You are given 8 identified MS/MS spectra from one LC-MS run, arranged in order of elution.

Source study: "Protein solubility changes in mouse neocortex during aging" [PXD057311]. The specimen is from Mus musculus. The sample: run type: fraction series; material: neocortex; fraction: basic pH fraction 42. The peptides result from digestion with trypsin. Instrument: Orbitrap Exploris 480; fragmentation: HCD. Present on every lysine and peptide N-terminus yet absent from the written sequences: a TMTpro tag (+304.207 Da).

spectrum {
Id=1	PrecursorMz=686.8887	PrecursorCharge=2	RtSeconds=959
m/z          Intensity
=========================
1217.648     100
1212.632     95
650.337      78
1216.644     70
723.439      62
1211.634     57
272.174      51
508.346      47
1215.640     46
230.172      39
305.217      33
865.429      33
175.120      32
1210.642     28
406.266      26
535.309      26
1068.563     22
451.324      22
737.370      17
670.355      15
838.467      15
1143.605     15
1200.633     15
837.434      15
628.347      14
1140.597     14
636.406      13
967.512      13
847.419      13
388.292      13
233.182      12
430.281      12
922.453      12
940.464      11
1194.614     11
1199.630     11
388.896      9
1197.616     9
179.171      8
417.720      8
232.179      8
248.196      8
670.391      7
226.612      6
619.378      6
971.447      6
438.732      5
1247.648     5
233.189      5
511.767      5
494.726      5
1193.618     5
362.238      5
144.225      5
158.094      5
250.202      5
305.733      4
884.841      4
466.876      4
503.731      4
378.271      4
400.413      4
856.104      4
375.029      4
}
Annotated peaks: [(305.217, "cleaved tag"), (378.271, "a1"), (406.266, "b1"), (451.324, "y1"), (508.346, "y2"), (535.309, "b2"), (619.378, "y3-NH3"), (636.406, "y3"), (650.337, "b3"), (723.439, "y4"), (737.370, "b4"), (837.434, "a5"), (838.467, "y5"), (847.419, "b5-H2O"), (865.429, "b5"), (922.453, "b6"), (967.512, "y6")]
Proposed sequence: TEDSQGK
Certainty: 99%
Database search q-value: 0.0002
Taxon: Mus musculus

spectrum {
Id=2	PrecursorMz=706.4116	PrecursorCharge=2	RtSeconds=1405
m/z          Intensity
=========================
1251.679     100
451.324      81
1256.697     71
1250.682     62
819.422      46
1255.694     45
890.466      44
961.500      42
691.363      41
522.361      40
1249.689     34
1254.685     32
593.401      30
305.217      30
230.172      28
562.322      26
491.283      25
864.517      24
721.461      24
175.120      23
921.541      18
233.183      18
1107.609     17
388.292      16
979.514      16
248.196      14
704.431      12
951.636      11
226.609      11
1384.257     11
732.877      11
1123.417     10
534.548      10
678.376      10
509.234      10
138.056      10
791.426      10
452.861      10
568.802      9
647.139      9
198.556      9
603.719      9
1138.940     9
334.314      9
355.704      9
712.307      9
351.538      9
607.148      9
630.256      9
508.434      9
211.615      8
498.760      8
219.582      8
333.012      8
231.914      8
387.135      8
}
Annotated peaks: [(305.217, "cleaved tag"), (451.324, "y1"), (491.283, "b2"), (522.361, "y2"), (562.322, "b3"), (593.401, "y3"), (691.363, "b4"), (704.431, "y4-NH3"), (721.461, "y4"), (791.426, "a5"), (819.422, "b5"), (890.466, "b6"), (921.541, "y6"), (961.500, "b7")]
Proposed sequence: GEAEQAAK
Certainty: 99%
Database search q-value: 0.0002
Taxon: Mus musculus

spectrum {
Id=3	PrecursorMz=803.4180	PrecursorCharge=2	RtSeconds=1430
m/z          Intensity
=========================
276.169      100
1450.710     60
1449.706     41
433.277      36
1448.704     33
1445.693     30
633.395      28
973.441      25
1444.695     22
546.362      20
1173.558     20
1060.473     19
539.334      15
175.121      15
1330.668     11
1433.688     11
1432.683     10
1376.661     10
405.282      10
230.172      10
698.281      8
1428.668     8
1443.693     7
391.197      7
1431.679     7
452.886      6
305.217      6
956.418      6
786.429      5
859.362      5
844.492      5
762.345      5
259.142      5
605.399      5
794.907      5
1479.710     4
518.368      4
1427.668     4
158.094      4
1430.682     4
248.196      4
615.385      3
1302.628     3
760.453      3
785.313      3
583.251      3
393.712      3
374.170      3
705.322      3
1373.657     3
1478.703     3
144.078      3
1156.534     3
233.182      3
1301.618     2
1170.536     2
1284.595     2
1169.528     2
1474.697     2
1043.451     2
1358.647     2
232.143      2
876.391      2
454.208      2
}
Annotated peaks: [(158.094, "y1-NH3"), (175.121, "y1"), (259.142, "y2-NH3"), (276.169, "y2"), (305.217, "cleaved tag"), (374.170, "y3-NH3"), (391.197, "y3"), (405.282, "a1"), (433.277, "b1"), (454.208, "internal-PNGGQ"), (518.368, "a2"), (546.362, "b2"), (583.251, "internal-PNGGQE"), (605.399, "a3"), (615.385, "b3-H2O"), (633.395, "b3"), (705.322, "y6"), (762.345, "y7"), (794.907, "prec-NH3^2"), (844.492, "b5"), (859.362, "y8-NH3"), (876.391, "y8"), (956.418, "y9-NH3"), (973.441, "y9"), (1043.451, "y10-NH3"), (1060.473, "y10"), (1156.534, "y11-NH3"), (1173.558, "y11"), (1330.668, "b10")]
Proposed sequence: QLSPNGGQEDTR
Certainty: 99%
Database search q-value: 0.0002
Taxon: Mus musculus

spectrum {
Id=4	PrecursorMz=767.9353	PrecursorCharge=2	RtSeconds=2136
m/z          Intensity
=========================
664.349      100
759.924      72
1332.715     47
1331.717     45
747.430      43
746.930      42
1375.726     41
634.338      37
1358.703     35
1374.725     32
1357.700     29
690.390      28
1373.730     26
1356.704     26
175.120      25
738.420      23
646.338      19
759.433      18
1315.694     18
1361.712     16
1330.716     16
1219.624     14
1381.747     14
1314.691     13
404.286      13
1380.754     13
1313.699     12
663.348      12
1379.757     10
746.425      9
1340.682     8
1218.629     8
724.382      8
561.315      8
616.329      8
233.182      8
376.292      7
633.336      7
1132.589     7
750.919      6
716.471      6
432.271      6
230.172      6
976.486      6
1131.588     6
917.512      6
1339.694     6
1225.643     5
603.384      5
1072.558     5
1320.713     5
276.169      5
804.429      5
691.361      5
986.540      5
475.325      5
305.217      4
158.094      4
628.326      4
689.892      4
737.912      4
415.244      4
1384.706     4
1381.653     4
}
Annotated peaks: [(158.094, "y1-NH3"), (175.120, "y1"), (276.169, "y2"), (305.217, "cleaved tag"), (376.292, "a1"), (404.286, "b1"), (415.244, "y3-NH3"), (432.271, "y3"), (475.325, "b2"), (561.315, "y4"), (603.384, "b3"), (716.471, "b4"), (1131.588, "y9"), (1132.589, "y9 iso1")]
Proposed sequence: VAQLEEERTR
Certainty: 90%
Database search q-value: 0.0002
Taxon: Mus musculus

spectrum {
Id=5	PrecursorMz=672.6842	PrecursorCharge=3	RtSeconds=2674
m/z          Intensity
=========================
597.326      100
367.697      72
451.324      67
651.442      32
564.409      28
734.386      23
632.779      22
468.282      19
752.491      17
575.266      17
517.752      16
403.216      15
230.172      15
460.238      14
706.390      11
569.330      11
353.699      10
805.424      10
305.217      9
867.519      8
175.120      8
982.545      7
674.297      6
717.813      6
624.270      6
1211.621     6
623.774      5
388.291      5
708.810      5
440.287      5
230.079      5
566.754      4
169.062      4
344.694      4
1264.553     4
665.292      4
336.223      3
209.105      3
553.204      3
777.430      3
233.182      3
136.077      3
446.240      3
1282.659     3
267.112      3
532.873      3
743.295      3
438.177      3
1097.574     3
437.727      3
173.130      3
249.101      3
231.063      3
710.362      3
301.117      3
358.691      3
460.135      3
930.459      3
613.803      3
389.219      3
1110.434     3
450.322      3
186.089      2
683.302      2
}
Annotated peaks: [(136.077, "imm. Y"), (186.089, "internal-AN"), (209.105, "internal-HA"), (230.079, "internal-ND"), (231.063, "internal-DD"), (249.101, "internal-EH-H2O"), (267.112, "internal-EH"), (301.117, "internal-AND"), (305.217, "cleaved tag"), (358.691, "b3-H2O^2"), (367.697, "b3^2"), (403.216, "b4^2"), (438.177, "internal-HAND"), (440.287, "a1"), (451.324, "y1"), (460.135, "internal-NDDD"), (460.238, "b5^2"), (468.282, "b1"), (517.752, "b6^2"), (564.409, "y2"), (566.754, "b7-NH3^2"), (569.330, "a2"), (575.266, "b7^2"), (597.326, "b2"), (623.774, "b8-H2O^2"), (624.270, "b8-NH3^2"), (632.779, "b8^2"), (651.442, "y3"), (674.297, "b9-H2O^2"), (683.302, "b9^2"), (706.390, "a3"), (710.362, "y10^2"), (717.813, "b10-H2O^2"), (734.386, "b3"), (752.491, "y4"), (777.430, "a4"), (805.424, "b4"), (867.519, "y5"), (982.545, "y6"), (1097.574, "y7"), (1211.621, "y8"), (1264.553, "b8"), (1282.659, "y9")]
Proposed sequence: YEHANDDDTSLK
Certainty: 99%
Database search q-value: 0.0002
Taxon: Mus musculus

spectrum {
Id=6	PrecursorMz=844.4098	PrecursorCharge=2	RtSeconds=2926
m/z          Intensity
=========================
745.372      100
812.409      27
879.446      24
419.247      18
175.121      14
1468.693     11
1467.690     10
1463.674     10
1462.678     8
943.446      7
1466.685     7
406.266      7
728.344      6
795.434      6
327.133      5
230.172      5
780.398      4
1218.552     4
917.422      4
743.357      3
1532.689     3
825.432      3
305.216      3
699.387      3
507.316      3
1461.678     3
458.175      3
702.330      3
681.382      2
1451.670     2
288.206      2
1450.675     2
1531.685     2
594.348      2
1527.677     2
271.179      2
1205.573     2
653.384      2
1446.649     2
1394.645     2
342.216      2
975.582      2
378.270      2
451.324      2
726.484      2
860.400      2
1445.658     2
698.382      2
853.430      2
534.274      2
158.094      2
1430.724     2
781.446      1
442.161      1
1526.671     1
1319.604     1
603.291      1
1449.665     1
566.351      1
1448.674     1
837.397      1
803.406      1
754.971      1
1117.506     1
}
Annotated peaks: [(158.094, "y1-NH3"), (175.121, "y1"), (271.179, "y2-NH3"), (288.206, "y2"), (305.216, "cleaved tag"), (327.133, "internal-DPN"), (378.270, "a1"), (406.266, "b1"), (419.247, "y3"), (442.161, "internal-DPND"), (458.175, "internal-PNDM"), (507.316, "b2"), (534.274, "y4"), (566.351, "a3"), (594.348, "b3"), (653.384, "a4"), (681.382, "b4"), (728.344, "y6-NH3"), (745.372, "y6"), (812.409, "prec-CH4SO^2"), (860.400, "y7"), (879.446, "b6-CH4SO"), (943.446, "b6"), (1117.506, "y10-CH4SO"), (1205.573, "b9-CH4SO"), (1218.552, "y11-CH4SO")]
Proposed sequence: TTSSM(ox)DPNDMLR
Certainty: 99%
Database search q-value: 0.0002
Taxon: Mus musculus

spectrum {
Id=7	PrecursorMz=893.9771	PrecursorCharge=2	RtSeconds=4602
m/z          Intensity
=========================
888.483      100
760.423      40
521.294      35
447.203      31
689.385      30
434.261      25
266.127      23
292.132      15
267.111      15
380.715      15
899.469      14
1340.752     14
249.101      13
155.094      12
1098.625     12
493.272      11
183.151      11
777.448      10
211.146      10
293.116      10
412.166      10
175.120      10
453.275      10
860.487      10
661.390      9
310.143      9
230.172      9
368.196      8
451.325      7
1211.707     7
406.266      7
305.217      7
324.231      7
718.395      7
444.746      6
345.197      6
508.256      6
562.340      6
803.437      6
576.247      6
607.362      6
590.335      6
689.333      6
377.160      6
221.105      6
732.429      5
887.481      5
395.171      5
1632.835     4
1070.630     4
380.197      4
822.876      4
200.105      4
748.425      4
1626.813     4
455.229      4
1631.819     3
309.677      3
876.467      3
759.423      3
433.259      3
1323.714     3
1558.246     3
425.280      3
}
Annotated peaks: [(183.151, "internal-PL-CO"), (200.105, "internal-AQ"), (211.146, "internal-PL"), (249.101, "internal-EH-H2O"), (266.127, "internal-HQ"), (267.111, "internal-EH"), (292.132, "y2-H2O"), (293.116, "y2-NH3"), (305.217, "cleaved tag"), (310.143, "y2"), (324.231, "internal-PLL"), (368.196, "internal-PAAQ"), (377.160, "internal-EHQ-H2O"), (380.197, "internal-LEH"), (395.171, "internal-EHQ"), (406.266, "a1"), (434.261, "b1"), (447.203, "y3"), (453.275, "internal-PLLE"), (508.256, "internal-LEHQ"), (521.294, "b2"), (576.247, "y4"), (590.335, "internal-PLLEH"), (661.390, "a4"), (689.333, "y5"), (689.385, "b4"), (718.395, "internal-PLLEHQ"), (732.429, "a5"), (760.423, "b5"), (803.437, "b12^2"), (860.487, "a6"), (888.483, "b6"), (899.469, "y7"), (1070.630, "a8"), (1098.625, "b8"), (1211.707, "b9"), (1323.714, "b10-NH3"), (1340.752, "b10")]
Proposed sequence: ESPAAQPLLEHQY
Certainty: 99%
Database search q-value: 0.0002
Taxon: Mus musculus

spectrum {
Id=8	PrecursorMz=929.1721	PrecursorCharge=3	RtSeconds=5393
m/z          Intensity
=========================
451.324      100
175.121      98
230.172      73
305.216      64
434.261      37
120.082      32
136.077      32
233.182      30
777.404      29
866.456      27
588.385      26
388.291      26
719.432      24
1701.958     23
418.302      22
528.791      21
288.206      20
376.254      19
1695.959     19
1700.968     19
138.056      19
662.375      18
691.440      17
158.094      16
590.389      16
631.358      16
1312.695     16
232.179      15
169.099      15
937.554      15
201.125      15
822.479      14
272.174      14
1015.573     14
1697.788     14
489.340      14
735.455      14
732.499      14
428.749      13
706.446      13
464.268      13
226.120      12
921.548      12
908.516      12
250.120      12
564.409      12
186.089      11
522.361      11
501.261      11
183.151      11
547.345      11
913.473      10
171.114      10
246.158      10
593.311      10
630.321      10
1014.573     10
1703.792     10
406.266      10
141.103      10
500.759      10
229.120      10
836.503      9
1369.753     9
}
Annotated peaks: [(305.216, "cleaved tag"), (406.266, "a1"), (434.261, "b1"), (451.324, "y1"), (547.345, "b2"), (564.409, "y2"), (662.375, "b3"), (777.404, "b4")]
Proposed sequence: ELDDATEANEGLSREVSTLK
Certainty: 90%
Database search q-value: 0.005
Taxon: Mus musculus